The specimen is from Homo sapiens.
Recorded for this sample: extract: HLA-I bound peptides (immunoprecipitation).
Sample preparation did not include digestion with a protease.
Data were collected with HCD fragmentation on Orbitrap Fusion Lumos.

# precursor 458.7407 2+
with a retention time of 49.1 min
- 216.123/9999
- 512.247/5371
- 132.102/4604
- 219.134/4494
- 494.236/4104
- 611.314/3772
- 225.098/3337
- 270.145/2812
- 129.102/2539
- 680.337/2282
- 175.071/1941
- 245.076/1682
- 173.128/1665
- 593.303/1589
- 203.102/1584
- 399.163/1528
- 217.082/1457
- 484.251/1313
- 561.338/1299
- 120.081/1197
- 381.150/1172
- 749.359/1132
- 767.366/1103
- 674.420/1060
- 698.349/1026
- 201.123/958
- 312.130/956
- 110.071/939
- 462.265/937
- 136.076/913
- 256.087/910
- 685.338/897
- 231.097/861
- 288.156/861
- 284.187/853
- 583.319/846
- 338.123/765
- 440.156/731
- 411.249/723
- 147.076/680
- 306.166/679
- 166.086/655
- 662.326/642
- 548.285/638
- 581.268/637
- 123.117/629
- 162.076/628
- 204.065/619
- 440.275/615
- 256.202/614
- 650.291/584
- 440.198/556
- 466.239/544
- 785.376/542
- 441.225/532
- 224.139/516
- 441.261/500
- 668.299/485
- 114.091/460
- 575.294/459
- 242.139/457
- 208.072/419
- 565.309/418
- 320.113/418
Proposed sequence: SHSSLVSSI
Conf.: 0.99
Modified residues: none; Elemental formula: C38H65N11O15; Calculated mass: 915.4662 Da; Precursor error: +0.7 ppm; Explained intensity: 49%; Bond coverage: 7 of 8; Protein: Pleckstrin homology-like domain family B member 1 (PHLDB1, Q86UU1); Location: 185-193; Measured neutral mass: 915.467 Da
Explained peaks: y1 = 132.10, y2 = 219.13, y3 = 306.17, b2 = 225.10, b3 = 312.13, b4 = 399.16, b5 = 512.25, b6 = 611.31, b7 = 698.35, b8 = 785.38, y1-H2O = 114.09, y2-H2O = 201.12, y3-H2O = 288.16, b4-H2O = 381.15, b5-H2O = 494.24, b6-H2O = 593.30, b7-H2O = 680.34, b8-H2O = 767.37, a5 = 484.25, a6 = 583.32, int. SS-CO = 147.08, int. SS = 175.07, imm H = 110.07